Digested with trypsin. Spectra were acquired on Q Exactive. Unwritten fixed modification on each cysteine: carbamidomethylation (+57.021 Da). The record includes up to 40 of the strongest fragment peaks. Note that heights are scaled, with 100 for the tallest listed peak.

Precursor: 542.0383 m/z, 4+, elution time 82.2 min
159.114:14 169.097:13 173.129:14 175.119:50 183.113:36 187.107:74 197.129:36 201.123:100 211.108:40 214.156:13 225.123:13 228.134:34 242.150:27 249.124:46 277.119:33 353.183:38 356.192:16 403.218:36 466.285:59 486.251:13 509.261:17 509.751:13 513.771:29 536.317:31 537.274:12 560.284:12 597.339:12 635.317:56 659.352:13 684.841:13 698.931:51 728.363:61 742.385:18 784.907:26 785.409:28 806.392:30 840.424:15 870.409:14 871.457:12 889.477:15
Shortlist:
1. VQQLQISVDQHGDNLKNTK, probability 90%
PTMs: none
Elemental formula: C91H153N29O32
Theoretical neutral mass: 2164.1236 Da
Error: +0.2 ppm
Bond coverage: 8 of 18
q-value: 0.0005
Labelled peaks:
159.114 14 ?
169.097 13 ?
173.129 14 ?
175.119 50 ?
183.113 36 ?
187.107 74 ?
197.129 36 ?
201.123 100 ?
211.108 40 b2-NH3
214.156 13 ?
225.123 13 ?
228.134 34 b2
242.150 27 ?
249.124 46 ?
277.119 33 ?
353.183 38 ?
356.192 16 b3
403.218 36 ?
466.285 59 ?
486.251 13 ?
509.261 17 ?
509.751 13 ?
513.771 29 y9++
536.317 31 ?
537.274 12 ?
560.284 12 ?
597.339 12 b5
635.317 56 y11++
659.352 13 ?
684.841 13 y12++
698.931 51 ?
728.363 61 y13++
742.385 18 ?
784.907 26 y14++
785.409 28 y14++ isotope
806.392 30 ?
840.424 15 y15-NH3++
870.409 14 ?
871.457 12 y8-H2O
889.477 15 y8